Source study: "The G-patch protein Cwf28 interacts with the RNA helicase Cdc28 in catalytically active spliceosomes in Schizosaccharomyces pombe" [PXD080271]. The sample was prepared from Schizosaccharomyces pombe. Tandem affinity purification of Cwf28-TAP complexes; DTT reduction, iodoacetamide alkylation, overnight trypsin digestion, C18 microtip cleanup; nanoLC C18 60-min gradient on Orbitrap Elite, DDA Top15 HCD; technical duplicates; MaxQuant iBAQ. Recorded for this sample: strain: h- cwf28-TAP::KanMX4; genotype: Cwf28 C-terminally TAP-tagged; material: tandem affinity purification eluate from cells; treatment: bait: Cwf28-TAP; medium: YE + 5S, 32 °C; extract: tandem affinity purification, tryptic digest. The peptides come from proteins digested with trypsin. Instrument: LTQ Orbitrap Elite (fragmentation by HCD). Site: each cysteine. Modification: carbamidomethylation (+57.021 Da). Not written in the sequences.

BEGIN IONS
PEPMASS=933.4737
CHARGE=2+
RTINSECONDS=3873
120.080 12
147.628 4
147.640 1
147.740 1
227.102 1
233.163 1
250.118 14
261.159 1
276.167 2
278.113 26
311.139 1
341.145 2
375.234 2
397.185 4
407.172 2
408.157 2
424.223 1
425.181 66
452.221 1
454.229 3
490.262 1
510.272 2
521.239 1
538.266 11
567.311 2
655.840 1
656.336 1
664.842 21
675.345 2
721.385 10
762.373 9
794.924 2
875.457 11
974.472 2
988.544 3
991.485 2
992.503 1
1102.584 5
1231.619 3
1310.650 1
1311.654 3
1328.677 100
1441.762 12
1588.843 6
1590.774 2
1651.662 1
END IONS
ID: NYFLPENIISNADVTR, probability 99%
Modifications: none | Elemental formula: C83H128N22O27 | Theoretical neutral mass: 1864.9319 Da | Error: +0.5 ppm | Bond coverage: 12 of 15 | Precursor neutral mass: 1864.933 Da | Order taken from the database: N1-Y2, N11-A12, T15-R16
Marked peaks: 120.080 F immonium, 227.102 internal-PE, 233.163 internal-FL-CO, 250.118 a2, 261.159 internal-FL, 276.167 y2, 278.113 b2, 311.139 internal-YF, 341.145 internal-PEN, 375.234 y3, 397.185 a3, 407.172 b3-H2O, 408.157 b3-NH3, 424.223 internal-YFL, 425.181 b3, 454.229 internal-LPEN, 490.262 y4, 510.272 a4, 521.239 b4-NH3, 538.266 b4, 567.311 internal-PENII, 655.840 y12-H2O^2+, 656.336 y12-NH3^2+, 664.842 y12^2+, 675.345 y6, 721.385 y13^2+, 762.373 y7, 794.924 y14^2+, 875.457 y8, 988.544 y9, 991.485 b8, 1102.584 y10, 1231.619 y11, 1311.654 y12-NH3, 1328.677 y12, 1441.762 y13, 1588.843 y14, 1590.774 b14